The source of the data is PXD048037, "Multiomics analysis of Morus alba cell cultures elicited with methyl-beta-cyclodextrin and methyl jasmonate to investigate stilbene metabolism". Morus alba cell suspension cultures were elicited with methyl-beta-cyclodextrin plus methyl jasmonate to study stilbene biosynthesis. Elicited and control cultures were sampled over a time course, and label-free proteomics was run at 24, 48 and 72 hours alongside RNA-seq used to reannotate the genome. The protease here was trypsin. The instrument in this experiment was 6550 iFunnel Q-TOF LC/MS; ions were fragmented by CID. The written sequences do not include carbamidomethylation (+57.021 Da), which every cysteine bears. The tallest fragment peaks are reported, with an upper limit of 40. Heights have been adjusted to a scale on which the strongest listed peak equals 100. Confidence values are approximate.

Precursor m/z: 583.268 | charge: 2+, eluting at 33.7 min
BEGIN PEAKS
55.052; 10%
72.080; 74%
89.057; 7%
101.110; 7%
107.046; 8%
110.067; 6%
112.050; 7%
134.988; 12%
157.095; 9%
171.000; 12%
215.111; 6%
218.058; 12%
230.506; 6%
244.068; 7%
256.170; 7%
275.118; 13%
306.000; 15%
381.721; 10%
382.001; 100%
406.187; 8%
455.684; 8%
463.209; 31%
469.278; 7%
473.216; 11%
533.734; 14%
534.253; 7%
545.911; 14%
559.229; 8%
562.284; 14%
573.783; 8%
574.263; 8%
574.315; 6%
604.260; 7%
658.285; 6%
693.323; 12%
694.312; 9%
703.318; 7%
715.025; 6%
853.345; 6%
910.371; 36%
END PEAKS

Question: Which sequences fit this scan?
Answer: VGVGCMVGACR [high]

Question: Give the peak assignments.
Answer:
72.08,immonium V
157.10,b(2)
218.06,GC internal
256.17,b(3)
406.19,y(3)
455.68,y(8)²⁺
463.21,y(4)
473.22,b(5)
533.73,y(10)²⁺
562.28,y(5)
574.26,precursor-H2O²⁺
604.26,b(6)
693.32,y(6)
703.32,b(7)
853.35,y(7)
910.37,y(8)

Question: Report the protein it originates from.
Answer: mannitol dehydrogenase (L484_002334, W9R066, Morus notabilis), residues 94 to 104; number of other genes with the same peptide: 1.

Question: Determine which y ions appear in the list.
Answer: y3, y4, y5, y6, y7, y8 and y10.

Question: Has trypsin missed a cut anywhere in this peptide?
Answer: Missed sites: 0.